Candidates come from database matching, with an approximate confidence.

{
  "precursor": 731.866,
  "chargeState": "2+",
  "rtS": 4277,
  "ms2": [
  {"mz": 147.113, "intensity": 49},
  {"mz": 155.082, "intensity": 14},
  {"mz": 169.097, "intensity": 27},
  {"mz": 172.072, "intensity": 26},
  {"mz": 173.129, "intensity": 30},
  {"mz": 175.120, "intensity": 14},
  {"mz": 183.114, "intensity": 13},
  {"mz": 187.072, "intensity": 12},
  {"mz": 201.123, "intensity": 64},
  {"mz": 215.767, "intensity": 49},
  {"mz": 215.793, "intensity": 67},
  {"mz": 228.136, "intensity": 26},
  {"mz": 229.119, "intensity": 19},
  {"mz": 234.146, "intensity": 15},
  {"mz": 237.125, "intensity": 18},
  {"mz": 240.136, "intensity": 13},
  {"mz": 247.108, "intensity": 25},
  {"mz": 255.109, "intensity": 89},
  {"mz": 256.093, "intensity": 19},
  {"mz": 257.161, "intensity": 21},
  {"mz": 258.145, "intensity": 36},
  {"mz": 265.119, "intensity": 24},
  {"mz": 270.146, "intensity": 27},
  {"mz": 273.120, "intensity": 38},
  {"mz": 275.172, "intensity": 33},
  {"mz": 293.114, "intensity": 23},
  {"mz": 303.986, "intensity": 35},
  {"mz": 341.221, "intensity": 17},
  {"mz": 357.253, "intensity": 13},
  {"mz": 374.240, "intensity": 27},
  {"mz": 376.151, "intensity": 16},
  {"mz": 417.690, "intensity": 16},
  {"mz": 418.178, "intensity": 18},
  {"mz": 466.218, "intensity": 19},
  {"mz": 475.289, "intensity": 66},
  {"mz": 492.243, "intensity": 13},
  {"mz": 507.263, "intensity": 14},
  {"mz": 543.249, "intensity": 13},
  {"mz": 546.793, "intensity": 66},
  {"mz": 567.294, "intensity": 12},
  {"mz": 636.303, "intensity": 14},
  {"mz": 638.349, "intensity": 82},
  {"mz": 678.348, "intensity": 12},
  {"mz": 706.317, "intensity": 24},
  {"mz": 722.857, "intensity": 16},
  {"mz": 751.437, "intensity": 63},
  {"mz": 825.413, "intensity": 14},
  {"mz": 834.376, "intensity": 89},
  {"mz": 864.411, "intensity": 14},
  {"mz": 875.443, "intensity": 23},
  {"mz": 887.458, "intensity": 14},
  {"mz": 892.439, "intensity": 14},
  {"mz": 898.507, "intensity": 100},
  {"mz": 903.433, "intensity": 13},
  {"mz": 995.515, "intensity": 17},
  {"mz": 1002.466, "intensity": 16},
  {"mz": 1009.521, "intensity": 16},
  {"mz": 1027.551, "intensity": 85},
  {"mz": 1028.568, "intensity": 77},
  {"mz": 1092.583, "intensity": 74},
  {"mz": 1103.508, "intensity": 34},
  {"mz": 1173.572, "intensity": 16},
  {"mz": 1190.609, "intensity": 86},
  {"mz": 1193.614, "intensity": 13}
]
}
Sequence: NGTYEFLYTVQK [0.99]
Modified residues: none | Elemental formula: C68H99N15O21 | Intensity explained: 54% | Bond coverage: 10 of 11 | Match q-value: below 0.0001 | Observed mass: 1461.717 Da | Residues whose order the peaks leave open: N1-G2
Assigned peaks:
mz,ion
898.507,y7
255.109,b3-H2O
1190.609,y9
1027.551,y8
638.349,y5
475.289,y4
201.123,internal TV
751.437,y6
147.113,y1
273.120,b3
258.145,y2-NH3
275.172,y2
173.129,internal TV-CO
374.240,y3
228.136,internal VQ
172.072,b2
247.108,internal TY-H2O
265.119,internal TY
293.114,internal YE
257.161,y2-H2O
256.093,b3-NH3
237.125,internal TY-CO
418.178,b4-H2O
722.857,parent-H2O 2+
1173.572,y9-NH3
492.243,internal YTVQ
183.114,internal TV-H2O

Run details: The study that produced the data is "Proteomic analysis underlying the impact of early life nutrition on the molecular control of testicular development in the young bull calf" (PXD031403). Origin (species): Bos taurus. Conditions of this sample: material: testes parenchyma. Digest: trypsin. Run on Q Exactive, fragmented with HCD.